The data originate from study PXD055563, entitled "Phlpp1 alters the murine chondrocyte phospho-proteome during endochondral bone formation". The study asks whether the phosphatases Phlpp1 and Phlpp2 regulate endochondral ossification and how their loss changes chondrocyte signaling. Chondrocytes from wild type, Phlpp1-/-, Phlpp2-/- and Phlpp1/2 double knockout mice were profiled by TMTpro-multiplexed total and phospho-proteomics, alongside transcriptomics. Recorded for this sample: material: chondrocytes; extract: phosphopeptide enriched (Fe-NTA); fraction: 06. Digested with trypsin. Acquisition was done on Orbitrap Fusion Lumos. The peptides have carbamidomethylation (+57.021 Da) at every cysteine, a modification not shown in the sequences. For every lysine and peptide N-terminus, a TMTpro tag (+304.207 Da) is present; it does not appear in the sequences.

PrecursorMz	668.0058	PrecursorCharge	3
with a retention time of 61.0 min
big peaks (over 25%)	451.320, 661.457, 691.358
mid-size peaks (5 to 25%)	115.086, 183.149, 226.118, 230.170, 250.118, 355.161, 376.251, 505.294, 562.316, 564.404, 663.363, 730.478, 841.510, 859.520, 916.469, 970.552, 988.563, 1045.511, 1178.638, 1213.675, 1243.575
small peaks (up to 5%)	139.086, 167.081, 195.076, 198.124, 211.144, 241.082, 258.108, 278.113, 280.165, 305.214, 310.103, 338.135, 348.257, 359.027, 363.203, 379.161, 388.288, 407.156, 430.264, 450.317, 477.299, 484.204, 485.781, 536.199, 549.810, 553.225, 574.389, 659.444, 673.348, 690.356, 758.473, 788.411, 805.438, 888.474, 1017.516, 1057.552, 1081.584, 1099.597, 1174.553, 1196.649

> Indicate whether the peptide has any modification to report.
Yes, the peptide has phosphorylation on S9.

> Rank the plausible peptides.
AEGEPQEES[Phospho]PLK
Confidence: 99%
Alternatives: none in contention

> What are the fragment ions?
451.32 = y1+, 564.40 = y2+, 661.46 = y3+, 376.25 = b1+, 505.29 = b2+, 562.32 = b3+, 691.36 = b4+, 788.41 = b5+, 916.47 = b6+, 1045.51 = b7+, 1174.55 = b8+, 730.48 = y4-H3PO4+, 859.52 = y5-H3PO4+, 430.26 = y5-H3PO4++, 988.56 = y6-H3PO4+, 1213.68 = y8-H3PO4+, 673.35 = b4-H2O+, 1243.58 = b9-H3PO4+, 348.26 = a1+, 477.30 = a2+, 663.36 = a4+, 888.47 = a6+, 1017.52 = a7+, 183.15 = int PL-CO, 198.12 = int PQ-CO, 211.14 = int PL, 226.12 = int PQ, 258.11 = int QE, 355.16 = int EPQ, 484.20 = int EPQE, 305.21 = cleaved tag